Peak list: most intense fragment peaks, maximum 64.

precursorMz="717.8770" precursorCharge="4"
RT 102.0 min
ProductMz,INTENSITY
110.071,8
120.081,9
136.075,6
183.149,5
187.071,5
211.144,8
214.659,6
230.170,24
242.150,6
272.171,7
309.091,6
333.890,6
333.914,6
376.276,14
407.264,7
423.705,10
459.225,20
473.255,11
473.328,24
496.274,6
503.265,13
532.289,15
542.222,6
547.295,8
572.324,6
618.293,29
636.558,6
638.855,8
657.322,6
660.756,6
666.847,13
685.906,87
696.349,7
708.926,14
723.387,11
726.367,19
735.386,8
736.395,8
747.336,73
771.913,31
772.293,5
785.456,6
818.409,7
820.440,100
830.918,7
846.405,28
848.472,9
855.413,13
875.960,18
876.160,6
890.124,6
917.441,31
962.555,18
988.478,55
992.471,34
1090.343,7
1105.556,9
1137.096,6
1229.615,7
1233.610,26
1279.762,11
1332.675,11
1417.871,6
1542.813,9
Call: [TMT6plex]-GTDN[Deamidated]EVAALQPPLVQLHEGHPYPR
Conf.: 99%
Theoretical neutral mass: 2867.4769 Da | Share of listed intensity explained: 64% | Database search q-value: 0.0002 | Protein match: Thrombospondin-like N-terminal domain-containing protein (COL18A1, A0ABI7ZPG2) | Position in protein: 1231-1254 | Taxon: Felis catus | Measured neutral mass: 2867.479 Da | Residues whose order the peaks leave open: G1-D3, L9-Q10, G19-H20, P21-Y22, P23-R24
Annotated peaks:
y2+: 272.171
y4+: 532.289
y6+: 726.367
y7+: 855.413
y8+: 992.471
y9+: 1105.556
y10+: 1233.610
y11+: 1332.675
y11++: 666.847
y12++: 723.387
y13+: 1542.813
y13++: 771.913
y14++: 820.440
y14+++: 547.295
b3+: 503.265
b4+: 618.293
b5+: 747.336
b6+: 846.405
b7+: 917.441
b8+: 988.478
b10+: 1229.615
y15-NH3++: 875.960
a6+: 818.409
internal-PL-CO: 183.149
internal-EG: 187.071
internal-PL: 211.144
internal-LQ: 242.150
internal-PPLV: 407.264
immonium H: 110.071
immonium Y: 136.075
intact tag: 230.170

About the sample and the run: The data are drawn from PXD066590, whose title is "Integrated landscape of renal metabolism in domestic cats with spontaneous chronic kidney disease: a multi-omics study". Sample source (organism): Felis catus. The sample: material: kidney medulla. The sample was digested using trypsin. The mass spectrometer was Orbitrap Fusion Lumos.